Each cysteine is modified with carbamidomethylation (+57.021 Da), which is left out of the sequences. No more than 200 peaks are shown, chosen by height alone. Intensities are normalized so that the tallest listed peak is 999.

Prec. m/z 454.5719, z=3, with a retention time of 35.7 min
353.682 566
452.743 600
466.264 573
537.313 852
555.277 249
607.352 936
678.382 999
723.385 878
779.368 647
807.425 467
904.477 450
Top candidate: GLATDPEAFAELK (prob. 90%)
Modified residues: none | Share of listed intensity explained: 38% | Backbone bonds with an ion: 3 of 12 | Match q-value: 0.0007 | Precursor neutral mass: 1360.694 Da | Residues whose order the peaks leave open: G1-D5, A8-K13
What each peak is:
678.382  y6+
452.743  y8++
807.425  y7+
904.477  y8+
555.277  b6+

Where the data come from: The analysed material came from Arabidopsis thaliana. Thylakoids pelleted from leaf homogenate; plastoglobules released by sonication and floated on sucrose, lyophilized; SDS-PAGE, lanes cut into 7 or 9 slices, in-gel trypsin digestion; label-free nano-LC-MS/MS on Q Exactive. Recorded for this sample: strain: Col-0; time: 2.5 weeks growth; medium: soil, 16 hour photoperiod. Proteins were proteolysed with trypsin. Source instrument: Q Exactive.